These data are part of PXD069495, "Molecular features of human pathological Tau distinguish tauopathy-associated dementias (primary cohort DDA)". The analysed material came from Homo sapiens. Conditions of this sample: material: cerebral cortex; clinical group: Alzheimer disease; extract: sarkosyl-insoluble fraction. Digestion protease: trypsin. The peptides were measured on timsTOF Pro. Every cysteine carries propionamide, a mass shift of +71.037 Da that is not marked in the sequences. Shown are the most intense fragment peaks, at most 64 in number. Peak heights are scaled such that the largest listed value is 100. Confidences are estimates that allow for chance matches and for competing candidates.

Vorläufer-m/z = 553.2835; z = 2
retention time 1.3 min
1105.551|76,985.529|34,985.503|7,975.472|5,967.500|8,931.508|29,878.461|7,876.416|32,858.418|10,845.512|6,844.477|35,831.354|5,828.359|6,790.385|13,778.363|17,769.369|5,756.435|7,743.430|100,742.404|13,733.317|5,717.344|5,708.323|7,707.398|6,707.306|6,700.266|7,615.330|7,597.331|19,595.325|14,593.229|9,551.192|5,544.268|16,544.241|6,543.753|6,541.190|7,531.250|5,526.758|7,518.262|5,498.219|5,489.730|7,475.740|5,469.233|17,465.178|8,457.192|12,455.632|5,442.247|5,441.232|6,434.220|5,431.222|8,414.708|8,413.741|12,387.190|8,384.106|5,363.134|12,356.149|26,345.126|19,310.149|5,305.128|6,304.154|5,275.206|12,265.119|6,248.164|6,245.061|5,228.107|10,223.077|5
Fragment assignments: 743.430 -> y6; 1105.551 -> prec; 844.477 -> y7; 931.508 -> y8; 345.126 -> b3-H2O; 457.192 -> int(TPEE); 275.206 -> y2; 363.134 -> b3; 700.266 -> b6-H2O; 831.354 -> b7
Top candidate: CSTPEEIKK, firm
Molecular formula: C46H80N12O17S
Theoretical neutral mass: 1104.5485 Da
Precursor error: +3.6 ppm
Explained intensity: 39%
Protein: Destrin (DSTN, P60981)
Organism: Homo sapiens